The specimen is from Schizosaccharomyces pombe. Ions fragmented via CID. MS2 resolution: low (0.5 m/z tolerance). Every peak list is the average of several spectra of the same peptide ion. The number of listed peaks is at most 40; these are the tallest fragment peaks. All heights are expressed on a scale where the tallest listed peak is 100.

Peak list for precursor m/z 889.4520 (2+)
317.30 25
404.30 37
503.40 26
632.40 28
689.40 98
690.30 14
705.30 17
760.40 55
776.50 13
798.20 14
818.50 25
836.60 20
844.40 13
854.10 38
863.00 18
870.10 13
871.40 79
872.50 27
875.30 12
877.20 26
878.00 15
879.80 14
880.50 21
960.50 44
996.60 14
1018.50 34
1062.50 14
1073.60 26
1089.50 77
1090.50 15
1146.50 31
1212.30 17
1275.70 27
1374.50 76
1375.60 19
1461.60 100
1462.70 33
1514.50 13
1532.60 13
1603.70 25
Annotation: y3 (317.30), y4 (404.30), y5 (503.40), y6 (632.40), y7 (689.40), y8 (760.40), y10 (960.50), y11 (1073.60), b6 (705.30), b7 (818.50), b9 (1018.50), b10 (1089.50), b11 (1146.50), b12 (1275.70), b13 (1374.50), b14 (1461.60), b15 (1532.60), b16 (1603.70), b8-H2O (871.40), prec-H2O++ (880.50), y7 isotope (690.30), b8-H2O isotope (872.50), b10 isotope (1090.50), b13 isotope (1375.60), b14 isotope (1462.70)
Top candidate: LYEAEVLAEAGEVSAAR
How sure: 99%
Calculated monoisotopic mass: 1776.8894 Da
Matched intensity: 79%
Protein: COPII coat assembly protein sec16 (sec16, O14029)
Position in protein: 1473-1489
Order not shown by the fragments: L1-V6, A8-E9